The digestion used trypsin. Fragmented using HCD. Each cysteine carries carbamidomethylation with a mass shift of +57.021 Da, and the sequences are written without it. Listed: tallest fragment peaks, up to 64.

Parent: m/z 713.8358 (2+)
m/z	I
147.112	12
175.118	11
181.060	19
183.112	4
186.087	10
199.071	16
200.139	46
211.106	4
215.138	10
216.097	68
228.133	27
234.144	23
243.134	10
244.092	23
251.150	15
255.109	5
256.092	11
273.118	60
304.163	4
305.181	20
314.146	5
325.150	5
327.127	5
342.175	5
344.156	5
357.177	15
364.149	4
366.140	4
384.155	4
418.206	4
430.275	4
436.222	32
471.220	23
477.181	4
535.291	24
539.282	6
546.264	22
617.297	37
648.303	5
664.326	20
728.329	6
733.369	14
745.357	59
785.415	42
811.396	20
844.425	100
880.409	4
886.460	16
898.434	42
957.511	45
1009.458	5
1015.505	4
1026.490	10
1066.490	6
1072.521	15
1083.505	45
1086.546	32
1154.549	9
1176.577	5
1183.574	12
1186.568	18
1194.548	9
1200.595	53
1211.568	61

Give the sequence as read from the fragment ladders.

Taking the precursor at m/z 713.8358 with its charge of 2+, we get a neutral mass of 1425.657 Da.

The y series is read from the C-terminus and starts from water plus a proton (19.018):
y1 147.112: +128.094 = K
y2 234.144: +87.032 = S
y3 305.181: +71.037 = A
y4 436.222: +131.041 = M
y5 535.291: +99.069 = V
y6 664.326: +129.035 = E
y7 811.396: +147.070 = F
y8 898.434: +87.038 = S
y9 1026.490: +128.056 = Q
y10 1083.505: +57.015 = G
y11 1154.549: +71.044 = A
y12 1211.568: +57.019 = G
MH+ minus the last y ion: 215.10 = a gap that could be N + T, or Q + S

b series read N-terminus first; origin at a proton (1.007):
b2 216.097: +215.090 = a gap that could be N + T, or Q + S
b3 273.118: +57.021 = G
b4 344.156: +71.038 = A

The steps fix <gap 215.090>GAGQSFEVMASK, where a mass stands for residues that they leave open.

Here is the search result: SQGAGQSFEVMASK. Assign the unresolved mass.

The gap of 215.090 is SQ, calculated 215.091.
Peptide mass: 1425.656 Da (calculated).

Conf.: almost certain
Assignments: 147.112: y1, 186.087: int. QG, 199.071: b2-NH3, 216.097: b2, 234.144: y2, 255.109: b3-H2O, 256.092: b3-NH3, 273.118: b3, 305.181: y3, 314.146: int. QGAG, 327.127: b4-NH3, 344.156: b4, 364.149: int. SFE, 384.155: b5-NH3, 418.206: y4-H2O, 436.222: y4, 535.291: y5, 664.326: y6, 811.396: y7, 880.409: y8-H2O, 898.434: y8, 1009.458: y9-NH3, 1026.490: y9, 1066.490: y10-NH3, 1083.505: y10, 1154.549: y11, 1194.548: y12-NH3, 1211.568: y12
Another precursor seems to contribute: NLNEIVQANQER (2+, m/z 714.37): 175.118: y1, 228.133: b2, 304.163: y2, 342.175: b3, 471.220: b4, 546.264: y4, 617.297: y5, 745.357: y6, 844.425: y7, 957.511: y8, 1086.546: y9, 1200.595: y10